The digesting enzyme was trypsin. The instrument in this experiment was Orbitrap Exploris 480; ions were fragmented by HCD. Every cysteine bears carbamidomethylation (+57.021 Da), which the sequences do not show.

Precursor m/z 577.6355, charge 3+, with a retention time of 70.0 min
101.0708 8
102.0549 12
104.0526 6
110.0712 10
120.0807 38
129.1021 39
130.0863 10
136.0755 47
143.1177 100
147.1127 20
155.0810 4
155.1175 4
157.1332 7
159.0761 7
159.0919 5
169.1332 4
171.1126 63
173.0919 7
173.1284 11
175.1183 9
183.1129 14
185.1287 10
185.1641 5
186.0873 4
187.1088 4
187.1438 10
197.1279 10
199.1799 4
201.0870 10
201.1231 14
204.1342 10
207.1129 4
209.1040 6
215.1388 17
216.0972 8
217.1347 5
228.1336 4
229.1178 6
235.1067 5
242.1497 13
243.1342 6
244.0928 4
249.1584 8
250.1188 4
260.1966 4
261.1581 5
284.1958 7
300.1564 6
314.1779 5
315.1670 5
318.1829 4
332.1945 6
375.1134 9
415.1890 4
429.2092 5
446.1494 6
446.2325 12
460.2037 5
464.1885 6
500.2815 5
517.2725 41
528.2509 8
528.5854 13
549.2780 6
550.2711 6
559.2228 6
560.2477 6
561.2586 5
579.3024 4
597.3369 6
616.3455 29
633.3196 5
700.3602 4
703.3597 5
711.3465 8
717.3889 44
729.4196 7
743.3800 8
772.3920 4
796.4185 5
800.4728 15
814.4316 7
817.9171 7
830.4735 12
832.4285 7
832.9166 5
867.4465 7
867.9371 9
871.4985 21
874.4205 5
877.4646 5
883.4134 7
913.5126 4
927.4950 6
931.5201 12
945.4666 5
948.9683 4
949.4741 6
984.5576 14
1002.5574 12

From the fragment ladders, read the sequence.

Precursor m/z 577.6355, charge 3+, neutral mass 1729.885 Da.

The y-ion series, read from the C-terminus, with a start of 19.018 (water plus a proton):
y1 147.1127: +128.0949 = K
y2 204.1342: +57.0215 = G
y3 332.1945: +128.0603 = Q
y4 446.2325: +114.0380 = N
y5 517.2725: +71.0400 = A
y6 616.3455: +99.0730 = V
y7 717.3889: +101.0434 = T
y8 830.4735: +113.0846 = L/I
y9 931.5201: +101.0466 = T
y10 1002.5574: +71.0373 = A
Last y -> MH+ (whole peptide): 728.33 = a gap, left open

b ladder from the N-terminus, baseline proton = 1.007:
b2 171.1126: +170.1053 = a gap that could be A + V, or G + L/I
b3 242.1497: +71.0371 = A

Between the cleavages of b 242.1497 and y 1002.5574, by the precursor mass: 487.19 = a gap, left open

The steps fix [170.1053 Da]A[487.19 Da]ATLTVANQGK, where a mass stands for residues that they leave open. L is written for L/I.

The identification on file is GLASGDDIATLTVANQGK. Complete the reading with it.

GL weighs 170.106, for the gap of 170.1053.
SGDDI weighs 487.191, for the gap of 487.19.
Total: 1729.885 Da calculated, 1729.885 Da from the precursor.

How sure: 0.99
Identified fragments:
mz,ion
101.07,Q immonium
129.10,y1-H2O
130.09,y1-NH3
143.12,a2
147.11,y1
155.08,int. AT-H2O
157.13,int. LA-CO
159.08,int. AS
171.11,b2
173.09,int. AT
173.13,int. TV-CO
183.11,int. TV-H2O
185.13,int. LA
186.09,int. AN
187.11,y2-NH3
187.14,int. TL-CO
197.13,int. TL-H2O
201.12,int. TV
204.13,y2
215.14,int. TL
216.10,int. ASG
229.12,int. DI
242.15,b3
300.16,int. DIA
315.17,y3-NH3
332.19,y3
375.11,int. SGDD
429.21,y4-NH3
446.23,y4
517.27,y5
616.35,y6
700.36,y7-NH3
717.39,y7
830.47,y8
883.41,b10-H2O
913.51,y9-H2O
931.52,y9
1002.56,y10